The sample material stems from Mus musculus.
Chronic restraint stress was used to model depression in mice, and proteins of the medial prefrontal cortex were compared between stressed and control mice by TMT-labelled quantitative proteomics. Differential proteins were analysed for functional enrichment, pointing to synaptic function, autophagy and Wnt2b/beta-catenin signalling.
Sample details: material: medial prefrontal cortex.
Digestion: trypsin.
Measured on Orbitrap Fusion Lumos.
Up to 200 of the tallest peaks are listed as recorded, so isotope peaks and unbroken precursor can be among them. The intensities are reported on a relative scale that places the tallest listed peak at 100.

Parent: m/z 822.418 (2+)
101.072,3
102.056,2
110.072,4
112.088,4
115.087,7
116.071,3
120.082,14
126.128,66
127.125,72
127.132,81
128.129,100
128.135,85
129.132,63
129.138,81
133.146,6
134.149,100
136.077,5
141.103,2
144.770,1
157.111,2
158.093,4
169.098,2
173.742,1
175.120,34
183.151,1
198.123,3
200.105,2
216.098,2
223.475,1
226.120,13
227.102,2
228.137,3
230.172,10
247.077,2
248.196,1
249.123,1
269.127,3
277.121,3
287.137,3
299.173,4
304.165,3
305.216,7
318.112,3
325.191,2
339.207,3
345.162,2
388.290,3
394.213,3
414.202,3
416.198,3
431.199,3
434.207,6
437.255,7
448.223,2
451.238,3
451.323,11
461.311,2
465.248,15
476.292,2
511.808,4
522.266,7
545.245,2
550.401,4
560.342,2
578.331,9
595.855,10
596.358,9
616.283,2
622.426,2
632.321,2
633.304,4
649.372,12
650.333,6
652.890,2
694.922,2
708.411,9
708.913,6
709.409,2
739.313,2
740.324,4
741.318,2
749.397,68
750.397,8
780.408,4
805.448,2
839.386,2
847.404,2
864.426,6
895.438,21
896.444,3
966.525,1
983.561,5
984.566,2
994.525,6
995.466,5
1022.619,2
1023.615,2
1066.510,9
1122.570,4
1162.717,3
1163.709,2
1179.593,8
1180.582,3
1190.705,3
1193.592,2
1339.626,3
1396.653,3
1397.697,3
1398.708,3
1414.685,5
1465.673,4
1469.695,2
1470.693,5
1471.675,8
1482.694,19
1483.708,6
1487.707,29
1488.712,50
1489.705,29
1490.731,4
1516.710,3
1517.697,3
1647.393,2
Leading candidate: [TMTpro]-C[Carbamidomethyl]LAMDVQAFER (prob. 0.99)
PTMs: a TMTpro tag on the N-terminus and carbamidomethylation on C1; Elemental formula: C64[13C]7H115N17[15N]2O21S2; Matched intensity: 73%; Protein match: cAMP-dependent protein kinase type II-beta regulatory subunit (Prkar2b, P31324); Protein positions: 371-381; Stretches of unproven order: none
Peak annotations: 175.120 [y1]; 304.165 [y2]; 451.238 [y3]; 522.266 [y4]; 650.333 [y5]; 749.397 [y6]; 864.426 [y7]; 995.466 [y8]; 1066.510 [y9]; 1179.593 [y10]; 465.248 [b1]; 578.331 [b2]; 649.372 [b3]; 780.408 [b4]; 895.438 [b5]; 994.525 [b6]; 1122.570 [b7]; 1193.592 [b8]; 1469.695 [b10]; 157.111 [y1-H2O]; 158.093 [y1-NH3]; 287.137 [y2-NH3]; 434.207 [y3-NH3]; 632.321 [y5-H2O]; 633.304 [y5-NH3]; 847.404 [y7-NH3]; 437.255 [a1]; 200.105 [int(QA)]; 228.137 [int(VQ)]; 247.077 [int(MD)]; 249.123 [int(FE-CO)]; 277.121 [int(FE)]; 299.173 [int(VQA)]; 318.112 [int(AMD)]; 414.202 [int(DVQA)]; 431.199 [int(LAMD)]; 101.072 [imm. Q]; 102.056 [imm. E]; 112.088 [imm. R-NH3]; 120.082 [imm. F]; 305.216 [intact tag]; 126.128 [reporter]; 127.125 [reporter]; 127.132 [reporter]; 128.129 [reporter]; 128.135 [reporter]; 129.132 [reporter]; 129.138 [reporter]; 133.146 [reporter]; 134.149 [reporter]; 750.397 [y6 iso1]; 896.444 [b5 iso1]